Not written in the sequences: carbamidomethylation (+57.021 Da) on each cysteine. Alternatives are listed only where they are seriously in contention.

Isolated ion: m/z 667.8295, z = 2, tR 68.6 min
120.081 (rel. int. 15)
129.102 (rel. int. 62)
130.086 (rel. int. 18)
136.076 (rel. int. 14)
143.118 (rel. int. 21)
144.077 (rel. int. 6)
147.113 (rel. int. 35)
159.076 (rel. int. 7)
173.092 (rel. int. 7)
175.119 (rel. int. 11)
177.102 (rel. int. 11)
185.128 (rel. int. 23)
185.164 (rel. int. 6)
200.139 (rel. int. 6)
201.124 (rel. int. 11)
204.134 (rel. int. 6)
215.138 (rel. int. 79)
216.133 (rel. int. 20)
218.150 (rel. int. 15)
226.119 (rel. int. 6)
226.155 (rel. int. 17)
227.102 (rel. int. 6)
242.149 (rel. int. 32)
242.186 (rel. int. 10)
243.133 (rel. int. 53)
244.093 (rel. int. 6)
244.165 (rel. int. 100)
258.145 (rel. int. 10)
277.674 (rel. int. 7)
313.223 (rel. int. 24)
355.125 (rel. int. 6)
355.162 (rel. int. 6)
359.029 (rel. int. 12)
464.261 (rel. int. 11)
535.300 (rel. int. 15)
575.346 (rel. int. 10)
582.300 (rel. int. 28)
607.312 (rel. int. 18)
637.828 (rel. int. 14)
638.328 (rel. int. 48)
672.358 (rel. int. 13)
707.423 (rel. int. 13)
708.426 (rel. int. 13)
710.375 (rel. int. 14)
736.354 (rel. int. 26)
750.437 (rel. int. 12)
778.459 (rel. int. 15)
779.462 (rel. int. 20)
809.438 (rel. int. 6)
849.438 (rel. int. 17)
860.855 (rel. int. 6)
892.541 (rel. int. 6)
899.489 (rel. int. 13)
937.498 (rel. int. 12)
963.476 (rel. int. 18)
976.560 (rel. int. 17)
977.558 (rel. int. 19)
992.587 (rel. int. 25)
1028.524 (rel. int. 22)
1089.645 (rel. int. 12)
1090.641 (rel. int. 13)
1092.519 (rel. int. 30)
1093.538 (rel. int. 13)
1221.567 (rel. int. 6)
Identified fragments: 147.11 (y1 +K); 218.15 (y2 +A); 607.31 (y5 +M(ox)EL); 736.35 (y6 +E); 849.44 (y7 +L); 963.48 (y8 +N); 1092.52 (y9 +E); 1221.57 (y10 +E); 243.13 (b2 +IE); 129.10 (y1-H2O); 130.09 (y1-NH3); 200.14 (y2-H2O); 201.12 (y2-NH3); 313.22 (y3-H2O); 672.36 (y6-CH4SO); 899.49 (y8-CH4SO); 1028.52 (y9-CH4SO); 215.14 (a2)
Top candidate: IEENLEM(ox)ELAK (0.99)
Modifications: oxidation on M7
Chemical formula: C56H95N13O22S
Calculated mass: 1333.6435 Da
Intensity explained: 40%
Bond coverage: 8 of 10
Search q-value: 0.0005
Order taken from the database: M7-L9

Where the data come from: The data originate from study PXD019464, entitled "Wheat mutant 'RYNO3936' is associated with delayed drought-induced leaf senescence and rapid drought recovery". The sample was sourced from Triticum aestivum. Conditions of this sample: material: leaf. Cleavage enzyme: trypsin. The peptides were measured on Orbitrap Fusion.